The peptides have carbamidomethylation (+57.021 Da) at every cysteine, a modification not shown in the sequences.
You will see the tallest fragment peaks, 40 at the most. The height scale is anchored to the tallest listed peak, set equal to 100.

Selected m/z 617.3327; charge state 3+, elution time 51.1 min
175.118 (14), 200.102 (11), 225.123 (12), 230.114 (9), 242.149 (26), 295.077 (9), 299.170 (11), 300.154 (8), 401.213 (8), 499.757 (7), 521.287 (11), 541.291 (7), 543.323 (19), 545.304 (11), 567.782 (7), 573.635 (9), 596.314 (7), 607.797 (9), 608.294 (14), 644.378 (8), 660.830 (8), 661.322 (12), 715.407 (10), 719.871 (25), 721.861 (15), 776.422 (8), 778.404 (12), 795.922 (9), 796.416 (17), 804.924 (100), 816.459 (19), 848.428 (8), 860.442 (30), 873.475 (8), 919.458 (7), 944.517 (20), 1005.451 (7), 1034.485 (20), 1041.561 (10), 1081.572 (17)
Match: LQGLTQQHQTAVEQLR, probability 0.99
Chemical formula: C78H132N26O26
Error: -2.3 ppm
Bonds covered: 10 of 15
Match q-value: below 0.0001
Measured neutral mass: 1848.976 Da
Residues the ladder does not order: L1-Q2, T5-Q7, E13-L15
Identified fragments: y1+ = 175.118, b2-NH3+ = 225.123, internal TQ = 230.114, b2+ = 242.149, b3+ = 299.170, internal AVE = 300.154, y9++ = 541.291, y4+ = 545.304, y10-H2O++ = 596.314, y5+ = 644.378, y11-NH3++ = 660.830, y6+ = 715.407, y12++ = 719.871, y13++ = 776.422, y14-H2O++ = 795.922, y14-NH3++ = 796.416, y14++ = 804.924, y7+ = 816.459, y15-NH3++ = 860.442, y8+ = 944.517, y9+ = 1081.572
Likely also present: AQDASFNVPER, charge 2, m/z 617.29; its peaks: b2+ = 200.102, y3+ = 401.213, y7+ = 848.428, y8+ = 919.458, y9+ = 1034.485

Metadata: Sample from Cricetulus griseus. Conditions of this sample: strain: CHO-K1 (monoclonal antibody producing); material: cells; medium: SFM-II; treatment: temperature shift to 31 °C. The protein sample was treated with trypsin for digestion. MS instrument: Orbitrap Eclipse | fragmentation: HCD.